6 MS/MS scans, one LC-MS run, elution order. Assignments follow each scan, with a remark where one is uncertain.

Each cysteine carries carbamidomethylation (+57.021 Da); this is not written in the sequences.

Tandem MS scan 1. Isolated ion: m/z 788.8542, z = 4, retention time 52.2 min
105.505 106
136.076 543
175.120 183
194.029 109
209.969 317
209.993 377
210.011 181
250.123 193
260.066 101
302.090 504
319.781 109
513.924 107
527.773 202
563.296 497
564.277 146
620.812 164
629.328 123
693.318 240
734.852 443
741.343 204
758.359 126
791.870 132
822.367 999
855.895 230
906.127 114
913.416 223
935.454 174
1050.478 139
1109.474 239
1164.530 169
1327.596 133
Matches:
  SRQDRPAGSVAN(+0.98)NNNQDYNDIEEEM(+15.99)IR (0.75)
  SRQDRPAGSVANNN(+0.98)NQDYNDIEEEM(+15.99)IR (0.15)
  SRQDRPAGSVANN(+0.98)NNQDYNDIEEEM(+15.99)IR (0.10)
Ion assignments for the leading candidate:
822.367 y6
136.076 imm(Y)
563.296 b11²⁺
734.852 b14²⁺
693.318 y5
1109.474 b20²⁺
855.895 b16²⁺
913.416 b17²⁺
527.773 b10²⁺
175.120 y1
935.454 y7
1164.530 y9
620.812 b12²⁺
564.277 y4
1050.478 y8
1327.596 y10
791.870 b15²⁺
629.328 y5-CH4SO

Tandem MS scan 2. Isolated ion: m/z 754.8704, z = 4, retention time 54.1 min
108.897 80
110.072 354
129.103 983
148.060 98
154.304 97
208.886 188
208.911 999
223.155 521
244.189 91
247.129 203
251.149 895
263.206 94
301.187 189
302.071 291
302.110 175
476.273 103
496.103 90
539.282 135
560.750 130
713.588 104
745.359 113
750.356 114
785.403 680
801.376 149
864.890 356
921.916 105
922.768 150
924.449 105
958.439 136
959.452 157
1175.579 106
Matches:
  HLASEEQPHLEEAQELSSSKPPDTKVE via the M+1 peak (0.90)
Ion assignments:
251.149 b2
785.403 y7
223.155 a2
864.890 b15²⁺
110.072 imm(H)
247.129 y2
539.282 y15³⁺
750.356 precursor-NH3⁴⁺
476.273 y4
148.060 y1

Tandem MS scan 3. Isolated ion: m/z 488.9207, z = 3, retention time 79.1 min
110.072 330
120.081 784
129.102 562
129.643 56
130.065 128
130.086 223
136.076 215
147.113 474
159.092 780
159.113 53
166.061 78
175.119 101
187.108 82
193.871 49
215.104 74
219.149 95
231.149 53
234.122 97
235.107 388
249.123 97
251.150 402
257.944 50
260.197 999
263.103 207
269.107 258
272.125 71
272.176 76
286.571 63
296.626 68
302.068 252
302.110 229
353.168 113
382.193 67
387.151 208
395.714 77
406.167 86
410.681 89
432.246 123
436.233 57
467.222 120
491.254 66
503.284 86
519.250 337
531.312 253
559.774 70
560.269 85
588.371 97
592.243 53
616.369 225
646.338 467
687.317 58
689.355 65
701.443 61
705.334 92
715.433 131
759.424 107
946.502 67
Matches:
  LHMHWIDVGDLK via the M+1 peak (0.99)
Ion assignments:
260.197 y2
159.092 imm(W)
129.102 y1-H2O
147.113 y1
646.338 y6
251.150 b2
519.250 b4
110.072 imm(H)
269.107 int(HM)
531.312 y5
130.086 y1-NH3
387.151 int(DVGD)
432.246 y4
467.222 b7²⁺
353.168 b5²⁺
759.424 y7
705.334 b5
406.167 int(HMH)
187.108 int(DV-CO)
215.104 int(DV)
272.125 int(DVG)
382.193 b3
491.254 a4
687.317 b5-H2O
592.243 int(HMHW)

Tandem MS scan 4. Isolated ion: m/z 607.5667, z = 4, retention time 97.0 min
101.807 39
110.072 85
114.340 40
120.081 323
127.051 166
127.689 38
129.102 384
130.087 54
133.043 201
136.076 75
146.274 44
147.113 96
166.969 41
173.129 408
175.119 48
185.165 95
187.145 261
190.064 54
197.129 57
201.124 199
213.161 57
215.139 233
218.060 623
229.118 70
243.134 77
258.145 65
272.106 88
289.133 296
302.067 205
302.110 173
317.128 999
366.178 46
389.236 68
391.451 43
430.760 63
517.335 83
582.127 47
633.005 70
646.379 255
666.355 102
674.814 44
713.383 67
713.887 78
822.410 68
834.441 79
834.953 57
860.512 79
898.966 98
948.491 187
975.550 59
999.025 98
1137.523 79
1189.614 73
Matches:
  CGVLTVEIEHVDVDTLEKLEK via the M+1 peak (0.99)
Ion assignments:
317.128 b3
218.060 b2
173.129 int(TV-CO)
129.102 y1-H2O
289.133 a3
187.145 int(LT-CO)
646.379 y5
215.139 int(LT)
133.043 a1
201.124 int(TV)
948.491 y16²⁺
666.355 y17³⁺
898.966 y15²⁺
999.025 y17²⁺
147.113 y1
185.165 int(VL-CO)
110.072 imm(H)
517.335 y4
860.512 y7
834.441 y14²⁺
713.887 y12²⁺ iso1
243.134 int(EI)
1189.614 y10
229.118 int(VE)
389.236 y3
713.383 y12²⁺
258.145 y2-H2O
430.760 y7²⁺
975.550 y8
213.161 int(VL)
197.129 int(LT-H2O)
190.064 a2
130.087 y1-NH3
366.178 int(EHV)

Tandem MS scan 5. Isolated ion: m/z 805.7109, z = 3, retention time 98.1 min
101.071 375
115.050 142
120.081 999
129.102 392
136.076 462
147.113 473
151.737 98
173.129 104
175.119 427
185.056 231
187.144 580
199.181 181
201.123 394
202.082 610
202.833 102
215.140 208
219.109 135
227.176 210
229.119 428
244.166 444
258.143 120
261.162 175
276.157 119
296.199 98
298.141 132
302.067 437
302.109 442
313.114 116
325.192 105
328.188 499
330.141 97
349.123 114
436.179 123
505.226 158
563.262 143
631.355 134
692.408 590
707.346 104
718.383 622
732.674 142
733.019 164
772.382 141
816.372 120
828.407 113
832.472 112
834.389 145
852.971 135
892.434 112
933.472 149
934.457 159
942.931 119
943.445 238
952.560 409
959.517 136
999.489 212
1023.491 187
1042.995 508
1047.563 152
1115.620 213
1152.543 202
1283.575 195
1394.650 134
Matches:
  SNQSLNDDHCQYFLYQILR via the M+1 peak (0.95)
  SNQSLSEEHCQYFLYQLLR (0.05)
Ion assignments for the leading candidate:
120.081 imm(F)
202.082 b2
692.408 y5
1042.995 y16²⁺
136.076 imm(Y)
175.119 y1
952.560 y7
101.071 imm(Q)
185.056 b2-NH3
1115.620 y8
999.489 y15²⁺
942.931 y14²⁺
313.114 b3-NH3
828.407 y12²⁺
330.141 b3

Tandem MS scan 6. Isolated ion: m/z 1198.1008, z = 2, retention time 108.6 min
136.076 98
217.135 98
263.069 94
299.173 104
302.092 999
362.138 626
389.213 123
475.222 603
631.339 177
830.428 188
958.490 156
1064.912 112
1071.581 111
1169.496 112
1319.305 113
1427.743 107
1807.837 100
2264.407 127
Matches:
  VDM(+15.99)IISEYNELLQAQLENQK via the M+1 peak (0.90)
Ion assignments:
362.138 b3
475.222 b4
830.428 y7
631.339 y5
958.490 y8
389.213 y3
1071.581 y9
1427.743 y12
136.076 imm(Y)
263.069 int(DM(+15.99))

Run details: The sample derives from Arabidopsis thaliana. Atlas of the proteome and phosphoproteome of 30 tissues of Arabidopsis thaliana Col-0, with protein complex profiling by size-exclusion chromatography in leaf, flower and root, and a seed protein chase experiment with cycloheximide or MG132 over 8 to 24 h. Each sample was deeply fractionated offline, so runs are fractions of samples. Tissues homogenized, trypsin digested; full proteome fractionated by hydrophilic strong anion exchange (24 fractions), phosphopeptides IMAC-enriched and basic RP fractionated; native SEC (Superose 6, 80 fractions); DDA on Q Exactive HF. Sample details: strain: Columbia-0; genotype: wild type. The digesting enzyme was trypsin. Spectra from Q Exactive HF, fragmentation method HCD.